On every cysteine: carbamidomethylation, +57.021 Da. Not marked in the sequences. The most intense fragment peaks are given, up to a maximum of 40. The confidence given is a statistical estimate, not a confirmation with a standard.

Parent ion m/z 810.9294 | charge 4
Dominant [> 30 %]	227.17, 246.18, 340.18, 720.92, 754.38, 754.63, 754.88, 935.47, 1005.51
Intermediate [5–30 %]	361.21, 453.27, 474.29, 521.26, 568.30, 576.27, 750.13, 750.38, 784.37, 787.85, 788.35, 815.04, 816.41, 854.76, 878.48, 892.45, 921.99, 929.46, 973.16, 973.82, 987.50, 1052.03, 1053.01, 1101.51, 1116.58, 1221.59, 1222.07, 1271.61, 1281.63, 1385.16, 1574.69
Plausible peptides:
- LIPLELDTDKEMSAEDVRLEELQVLDVK - very high, 99%
Mods: none | Theoretical neutral mass: 3239.6847 Da | Precursor mass error: +1.2 ppm | Explained intensity: 79% | Bond coverage: 14 of 27 | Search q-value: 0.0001 | Order not fixed by the main ion series: T8-K10, A14-D16, V17-V24, V27-K28
Fragment ions: {"y26+++": 1005.51, "y12++": 720.92, "y26++++ isotope": 754.63, "y2": 246.18, "y26++++ 2nd isotope": 754.88, "y26++++": 754.38, "y24+++": 935.47, "int PLE": 340.18, "b2": 227.17, "y16++": 921.99, "y25+++": 973.16, "y17++": 987.50, "int PLELD": 568.30, "y23+++": 892.45, "y15++": 878.48, "int IPLE": 453.27, "y3": 361.21, "y18++": 1052.03, "y22+++": 854.76, "y22++": 1281.63, "y21+++": 816.41, "y4": 474.29}

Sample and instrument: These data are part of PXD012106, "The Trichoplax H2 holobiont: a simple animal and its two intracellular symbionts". Sample organism: Trichoplax sp. H2. The sample: material: whole animals. The proteins underwent trypsin digestion. The peptide ions were fragmented by HCD; the mass spectrometer was Q Exactive.